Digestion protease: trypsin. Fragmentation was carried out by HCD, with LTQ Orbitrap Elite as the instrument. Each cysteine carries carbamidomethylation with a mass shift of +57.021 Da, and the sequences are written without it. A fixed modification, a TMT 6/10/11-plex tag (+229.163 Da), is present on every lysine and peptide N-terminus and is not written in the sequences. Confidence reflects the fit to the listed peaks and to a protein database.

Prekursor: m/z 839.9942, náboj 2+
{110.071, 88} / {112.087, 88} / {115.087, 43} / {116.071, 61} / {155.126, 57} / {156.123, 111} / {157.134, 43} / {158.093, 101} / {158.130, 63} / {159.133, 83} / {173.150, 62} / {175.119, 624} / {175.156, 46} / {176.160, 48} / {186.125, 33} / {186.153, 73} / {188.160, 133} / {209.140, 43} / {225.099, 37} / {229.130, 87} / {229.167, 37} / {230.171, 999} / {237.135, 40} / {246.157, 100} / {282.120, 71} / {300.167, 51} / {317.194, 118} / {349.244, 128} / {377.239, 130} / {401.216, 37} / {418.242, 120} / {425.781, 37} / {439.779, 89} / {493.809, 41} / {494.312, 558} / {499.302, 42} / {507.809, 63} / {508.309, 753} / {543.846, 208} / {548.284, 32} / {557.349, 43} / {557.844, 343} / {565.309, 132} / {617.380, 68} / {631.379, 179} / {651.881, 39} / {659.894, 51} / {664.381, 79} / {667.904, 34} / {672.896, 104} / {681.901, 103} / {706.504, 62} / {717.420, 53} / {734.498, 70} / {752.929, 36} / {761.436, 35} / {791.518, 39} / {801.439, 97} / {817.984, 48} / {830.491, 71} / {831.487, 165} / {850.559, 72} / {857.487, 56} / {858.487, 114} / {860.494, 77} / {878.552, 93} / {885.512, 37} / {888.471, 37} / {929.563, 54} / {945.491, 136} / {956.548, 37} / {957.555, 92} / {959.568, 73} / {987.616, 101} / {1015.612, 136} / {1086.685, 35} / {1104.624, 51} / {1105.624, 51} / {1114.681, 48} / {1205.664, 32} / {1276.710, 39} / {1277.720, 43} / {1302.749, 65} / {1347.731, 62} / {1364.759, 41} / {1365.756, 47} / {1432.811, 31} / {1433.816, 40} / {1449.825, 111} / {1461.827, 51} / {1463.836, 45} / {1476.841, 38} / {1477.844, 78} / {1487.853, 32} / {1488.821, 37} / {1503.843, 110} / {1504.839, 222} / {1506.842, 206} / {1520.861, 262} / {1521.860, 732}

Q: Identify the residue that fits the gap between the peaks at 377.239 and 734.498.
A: A residue mass of 357.258, that of lysine (K) with a TMT 6/10/11-plex tag, matches the observed gap of 357.259.

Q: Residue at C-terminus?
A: That is arginine (R).

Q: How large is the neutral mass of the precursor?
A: 1677.974 Da, found by subtracting 1.00728 from the m/z and multiplying the difference by 2.

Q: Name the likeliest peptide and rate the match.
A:
#1 FKGSHVFTAAR, probability 0.99

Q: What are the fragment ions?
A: 230.171 is cleaved tag; 508.309 is b5^2; 175.119 is y1; 557.844 is b6^2; 631.379 is b7^2; 831.487 is precursor-NH3^2; 945.491 is y9; 1015.612 is b5; 565.309 is y5; 377.239 is b1; 349.244 is a1; 418.242 is y4; 317.194 is y3; 672.896 is b8-H2O^2; 681.901 is b8^2; 987.616 is a5; 158.093 is y1-NH3; 246.157 is y2; 801.439 is y7; 878.552 is b4; 112.087 is R-NH3 immonium; 110.071 is H immonium; 229.130 is y2-NH3; 664.381 is y6; 850.559 is a4; 282.120 is internal GSH; 734.498 is b2; 1302.749 is y10; 706.504 is a2; 717.420 is b9^2; 300.167 is y3-NH3; 1114.681 is b6; 209.140 is internal HV-CO; 499.302 is b5-H2O^2; 237.135 is internal HV; 651.881 is y10^2; 791.518 is b3; 225.099 is internal SH; 888.471 is y8; 1086.685 is a6; 548.284 is y5-NH3; 1487.853 is b10-NH3

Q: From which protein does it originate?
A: Lupus La protein homolog (Ssb, P32067), residues 339 to 349.

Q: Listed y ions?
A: y1, y2, y3, y4, y5, y6, y7, y8, y9 and y10.

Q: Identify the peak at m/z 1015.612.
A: The signal at m/z 1015.612 corresponds to b5, namely the first 5 residues (FKGSH), charge 1+.

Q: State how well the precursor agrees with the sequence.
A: That is an error of +1.1 ppm, since the calculated m/z is 839.9933.